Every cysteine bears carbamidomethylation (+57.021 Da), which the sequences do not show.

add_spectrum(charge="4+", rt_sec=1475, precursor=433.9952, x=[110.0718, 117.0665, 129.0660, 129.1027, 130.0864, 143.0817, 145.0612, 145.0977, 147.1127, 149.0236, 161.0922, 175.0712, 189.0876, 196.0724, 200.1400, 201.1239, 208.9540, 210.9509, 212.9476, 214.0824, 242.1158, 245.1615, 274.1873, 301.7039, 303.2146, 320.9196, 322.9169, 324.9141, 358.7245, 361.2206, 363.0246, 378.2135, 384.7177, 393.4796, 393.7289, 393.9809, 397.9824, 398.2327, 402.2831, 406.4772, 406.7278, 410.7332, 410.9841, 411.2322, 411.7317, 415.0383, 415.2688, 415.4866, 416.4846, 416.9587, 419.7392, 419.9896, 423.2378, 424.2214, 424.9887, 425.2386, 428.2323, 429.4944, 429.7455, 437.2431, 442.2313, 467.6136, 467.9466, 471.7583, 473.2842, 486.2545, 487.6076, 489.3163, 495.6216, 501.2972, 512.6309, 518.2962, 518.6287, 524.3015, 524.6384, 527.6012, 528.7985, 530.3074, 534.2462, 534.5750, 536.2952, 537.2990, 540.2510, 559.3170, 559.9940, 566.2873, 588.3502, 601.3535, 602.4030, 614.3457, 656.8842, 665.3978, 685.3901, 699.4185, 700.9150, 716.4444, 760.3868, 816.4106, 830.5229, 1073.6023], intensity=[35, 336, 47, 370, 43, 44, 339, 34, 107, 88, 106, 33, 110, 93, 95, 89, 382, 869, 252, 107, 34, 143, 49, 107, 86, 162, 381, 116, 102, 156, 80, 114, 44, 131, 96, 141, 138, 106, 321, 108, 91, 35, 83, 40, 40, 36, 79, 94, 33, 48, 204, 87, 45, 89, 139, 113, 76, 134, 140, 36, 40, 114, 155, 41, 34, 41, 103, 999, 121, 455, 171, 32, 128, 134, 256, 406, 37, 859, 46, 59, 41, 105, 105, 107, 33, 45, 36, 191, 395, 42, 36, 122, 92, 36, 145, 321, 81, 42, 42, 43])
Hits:
1. GSSTAKKEDINLSVRK: 99%
Modified residues: none
Elemental formula: C72H129N23O26
Intensity explained: 53%
Cleavages seen: 14 of 15
Protein's organism: Homo sapiens
Measured neutral mass: 1731.952 Da
Fragment ions: 489.3163 y4, 530.3074 y14³⁺, 501.2972 y13³⁺, 602.4030 y5, 129.1027 y1-H2O, 145.0612 b2, 117.0665 a2, 402.2831 y3, 716.4444 y6, 419.7392 y15⁴⁺, 601.3535 y10²⁺, 467.9466 y12³⁺ isotope, 700.9150 y12²⁺, 245.1615 y4²⁺, 429.7455 parent-H2O⁴⁺ isotope, 397.9824 y14⁴⁺, 429.4944 parent-H2O⁴⁺, 665.3978 y11²⁺, 467.6136 y12³⁺, 189.0876 ST internal, 559.3170 y15³⁺, 147.1127 y1, 301.7039 y5²⁺, 214.0824 b3-H2O, 161.0922 ST-CO internal, 398.2327 y14⁴⁺ isotope, 537.2990 y9²⁺, 358.7245 y6²⁺, 200.1400 AK internal, 201.1239 LS internal, 419.9896 y15⁴⁺ isotope, 303.2146 y2, 415.2688 y7²⁺, 566.2873 b11²⁺, 1073.6023 y9, 130.0864 y1-NH3, 486.2545 KEDI internal, 699.4185 y6-NH3, 656.8842 y11-NH3²⁺, 175.0712 SS internal

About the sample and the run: The biological material was derived from Homo sapiens. Digested with trypsin. The peptide ions were fragmented by HCD.